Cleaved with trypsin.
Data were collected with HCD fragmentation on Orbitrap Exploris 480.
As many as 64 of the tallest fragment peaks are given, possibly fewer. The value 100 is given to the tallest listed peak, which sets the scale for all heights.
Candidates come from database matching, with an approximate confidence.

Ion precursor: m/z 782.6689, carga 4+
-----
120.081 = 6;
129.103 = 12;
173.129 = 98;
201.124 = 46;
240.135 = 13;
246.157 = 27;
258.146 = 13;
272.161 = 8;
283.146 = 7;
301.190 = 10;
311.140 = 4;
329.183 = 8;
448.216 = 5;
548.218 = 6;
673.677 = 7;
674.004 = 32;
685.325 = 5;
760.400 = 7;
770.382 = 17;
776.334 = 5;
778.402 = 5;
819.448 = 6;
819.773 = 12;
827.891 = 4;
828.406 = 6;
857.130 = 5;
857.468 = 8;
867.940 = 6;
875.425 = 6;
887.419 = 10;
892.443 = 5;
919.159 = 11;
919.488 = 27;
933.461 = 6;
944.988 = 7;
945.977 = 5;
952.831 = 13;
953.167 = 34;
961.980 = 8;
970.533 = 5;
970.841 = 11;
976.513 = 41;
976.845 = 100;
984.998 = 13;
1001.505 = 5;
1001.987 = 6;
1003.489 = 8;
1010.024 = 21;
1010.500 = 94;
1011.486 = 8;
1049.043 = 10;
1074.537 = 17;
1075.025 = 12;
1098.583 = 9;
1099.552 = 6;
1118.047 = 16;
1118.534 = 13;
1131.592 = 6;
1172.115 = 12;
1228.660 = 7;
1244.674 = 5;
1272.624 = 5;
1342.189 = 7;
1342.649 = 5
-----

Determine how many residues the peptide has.
Residues: 29.

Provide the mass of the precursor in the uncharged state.
Evaluating 4 × (m/z − 1.00728) gives 3126.646 Da.

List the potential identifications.
TVATGEILFVKSVKDGIPNRDPLNDSDAR [0.99]

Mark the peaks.
immonium F	120.08
a2	173.13
b2	201.12
y2	246.16
b3	272.16
int(VATG)	329.18
y4	448.22
y12^2	685.33
y14^2	770.38
precursor-NH3^4	778.40
y22^3	819.45
y15^2	827.89
y23^3	857.13
y23^3 M+1	857.47
y8	887.42
y25^3	919.16
y25^3 M+1	919.49
y26^3	952.83
y26^3 M+1	953.17
y27^3	976.51
y27^3 M+1	976.85
y18^2	985.00
y19^2	1049.04
y20^2	1098.58
y21^2	1172.12
y22^2	1228.66